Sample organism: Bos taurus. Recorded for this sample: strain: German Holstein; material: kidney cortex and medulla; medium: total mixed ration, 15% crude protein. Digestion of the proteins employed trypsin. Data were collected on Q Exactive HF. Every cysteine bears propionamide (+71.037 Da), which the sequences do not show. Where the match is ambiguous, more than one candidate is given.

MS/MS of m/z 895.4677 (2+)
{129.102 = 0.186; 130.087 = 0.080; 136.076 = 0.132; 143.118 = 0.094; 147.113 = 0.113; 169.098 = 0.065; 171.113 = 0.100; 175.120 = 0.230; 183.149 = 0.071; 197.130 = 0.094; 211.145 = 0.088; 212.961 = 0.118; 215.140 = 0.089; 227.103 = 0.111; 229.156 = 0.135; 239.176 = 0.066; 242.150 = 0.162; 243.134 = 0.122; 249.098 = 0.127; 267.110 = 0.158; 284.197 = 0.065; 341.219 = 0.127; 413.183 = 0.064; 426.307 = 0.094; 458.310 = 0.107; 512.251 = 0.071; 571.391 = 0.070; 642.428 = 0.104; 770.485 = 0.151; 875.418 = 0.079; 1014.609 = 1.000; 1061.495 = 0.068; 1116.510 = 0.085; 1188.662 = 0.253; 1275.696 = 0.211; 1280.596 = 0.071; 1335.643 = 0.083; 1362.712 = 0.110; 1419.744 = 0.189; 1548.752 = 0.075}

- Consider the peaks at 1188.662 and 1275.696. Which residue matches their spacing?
  The distance between the peaks is 87.034, which fits the residue mass of serine (S), 87.032.

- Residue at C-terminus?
  R = arginine.

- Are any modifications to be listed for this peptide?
  No modification to report.

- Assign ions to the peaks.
  - y1 +R, 175.120
- y4 +AVL, 458.310
- y5 +L, 571.391
- y6 +A, 642.428
- y8 +GA, 770.485
- y10 +PF, 1014.609
- y11 +C, 1188.662
- y12 +S, 1275.696
- y13 +S, 1362.712
- y14 +G, 1419.744
- b3 +GAL, 242.150
- int AV-CO, 143.118
- int AV, 171.113
- int LE-CO, 215.140
- int LE, 243.134
- int LAV, 284.197

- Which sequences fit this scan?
  GALEGSSCPFGAALAVLR
Confidence in the match: high
Lower-ranked matches: none found

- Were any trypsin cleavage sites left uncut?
  None present.